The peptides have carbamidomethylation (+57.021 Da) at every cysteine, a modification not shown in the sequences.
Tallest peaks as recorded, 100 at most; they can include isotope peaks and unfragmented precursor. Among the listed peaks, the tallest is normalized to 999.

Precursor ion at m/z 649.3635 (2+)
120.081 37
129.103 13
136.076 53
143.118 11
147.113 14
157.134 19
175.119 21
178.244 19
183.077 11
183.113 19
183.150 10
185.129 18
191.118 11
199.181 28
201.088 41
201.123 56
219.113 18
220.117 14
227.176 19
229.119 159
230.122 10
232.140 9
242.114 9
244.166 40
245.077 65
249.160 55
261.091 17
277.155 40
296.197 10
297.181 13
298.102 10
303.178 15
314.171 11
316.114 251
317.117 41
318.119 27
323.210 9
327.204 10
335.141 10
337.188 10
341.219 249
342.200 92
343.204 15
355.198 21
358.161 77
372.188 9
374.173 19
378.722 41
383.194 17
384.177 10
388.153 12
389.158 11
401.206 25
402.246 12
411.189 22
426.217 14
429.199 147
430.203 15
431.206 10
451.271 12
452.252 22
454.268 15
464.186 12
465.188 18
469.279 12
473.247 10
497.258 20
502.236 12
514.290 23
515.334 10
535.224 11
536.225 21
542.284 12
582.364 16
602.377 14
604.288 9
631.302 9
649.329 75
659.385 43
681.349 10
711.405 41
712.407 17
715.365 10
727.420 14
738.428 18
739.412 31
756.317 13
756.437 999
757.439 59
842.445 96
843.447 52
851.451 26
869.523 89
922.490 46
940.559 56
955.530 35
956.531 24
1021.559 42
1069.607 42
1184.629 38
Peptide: IDEALPGSLVAGR - confident, 99%
Monoisotopic mass: 1296.7038 Da
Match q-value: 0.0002
Protein match: Copper amine oxidase-like protein (Moth_2343, Q2RG10)
Organism: Moorella thermoacetica
Observed mass: 1296.712 Da
Stretches of unproven order: G7-S8
Annotation:
| m/z | ion |
|---|---|
| 175.119 | y(1) |
| 232.140 | y(2) |
| 303.178 | y(3) |
| 402.246 | y(4) |
| 515.334 | y(5) |
| 659.385 | y(7) |
| 756.437 | y(8) |
| 378.722 | y(8)(2+) |
| 869.523 | y(9) |
| 940.559 | y(10) |
| 1069.607 | y(11) |
| 1184.629 | y(12) |
| 229.119 | b(2) |
| 358.161 | b(3) |
| 429.199 | b(4) |
| 542.284 | b(5) |
| 738.428 | y(8)-18 |
| 739.412 | y(8)-17 |
| 411.189 | b(4)-18 |
| 201.123 | a(2) |
| 401.206 | a(4) |
| 514.290 | a(5) |
| 157.134 | AL-28 internal |
| 183.077 | EA-18 internal |
| 185.129 | AL internal |
| 201.088 | EA internal |
| 242.114 | PGS internal |
| 245.077 | DE internal |
| 298.102 | DEA-18 internal |
| 314.171 | EAL internal |
| 316.114 | DEA internal |
| 341.219 | LVAG internal |
| 355.198 | LPGS internal |
| 454.268 | PGSLV internal |
| 230.122 | b(2) isotope |
| 317.117 | DEA internal isotope |
| 430.203 | b(4) isotope |
| 757.439 | y(8) isotope |

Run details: Organism(s): Moorella thermoacetica ATCC 39073. Sample conditions: strain: ATCC 39073. The digestion used trypsin. Instrument: Orbitrap Fusion Lumos, HCD.